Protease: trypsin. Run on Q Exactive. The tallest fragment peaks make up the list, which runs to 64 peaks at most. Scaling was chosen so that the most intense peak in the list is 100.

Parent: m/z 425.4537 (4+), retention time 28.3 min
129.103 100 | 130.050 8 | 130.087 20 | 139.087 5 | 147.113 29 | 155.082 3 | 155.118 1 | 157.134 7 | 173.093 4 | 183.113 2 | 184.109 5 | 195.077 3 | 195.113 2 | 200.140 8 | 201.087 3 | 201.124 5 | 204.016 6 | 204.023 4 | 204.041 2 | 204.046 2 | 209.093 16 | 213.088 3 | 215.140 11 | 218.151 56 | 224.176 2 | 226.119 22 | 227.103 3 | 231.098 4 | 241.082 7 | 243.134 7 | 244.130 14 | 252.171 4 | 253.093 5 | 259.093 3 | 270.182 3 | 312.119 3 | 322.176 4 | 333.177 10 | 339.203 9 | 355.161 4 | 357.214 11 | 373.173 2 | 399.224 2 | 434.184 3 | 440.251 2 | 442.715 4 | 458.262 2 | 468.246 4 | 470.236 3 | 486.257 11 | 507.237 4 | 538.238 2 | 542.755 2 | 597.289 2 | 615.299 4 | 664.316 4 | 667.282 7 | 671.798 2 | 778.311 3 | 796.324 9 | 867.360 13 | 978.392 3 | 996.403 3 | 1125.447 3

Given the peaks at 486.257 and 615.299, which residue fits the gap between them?
The step is 129.042; glutamate (E) has residue mass 129.043 and matches it.

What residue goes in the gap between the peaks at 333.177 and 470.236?
The separation is 137.059, consistent with histidine (H) at residue mass 137.059.

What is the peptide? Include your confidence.
DKIEEAEEREHDAK (confidence 0.99)

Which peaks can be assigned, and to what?
129.10 y1-18, 130.09 y1-17, 147.11 y1, 173.09 int EA-28, 200.14 y2-18, 201.09 int EA, 201.12 y2-17, 215.14 int IE-28, 218.15 y2, 226.12 b2-18, 227.10 b2-17, 231.10 int EE-28, 241.08 int EE-18, 243.13 int IE, 244.13 b2, 253.09 int HD, 259.09 int EE, 333.18 y3, 339.20 b3-18, 357.21 b3, 442.72 y7^2, 458.26 a4, 468.25 b4-18, 470.24 y4, 486.26 b4, 507.24 y8^2, 538.24 int REHD, 542.76 y9^2, 597.29 b5-18, 615.30 b5, 671.80 y11^2

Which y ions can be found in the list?
y1, y2, y3, y4, y7, y8, y9 and y11.

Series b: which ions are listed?
b2, b3, b4 and b5.

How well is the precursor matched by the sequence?
The expected m/z is 425.4537, making the error 0.0 ppm.

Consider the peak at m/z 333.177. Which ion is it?
m/z 333.177 is assigned as y3, that is, the last 3 residues (DAK), charge 1+.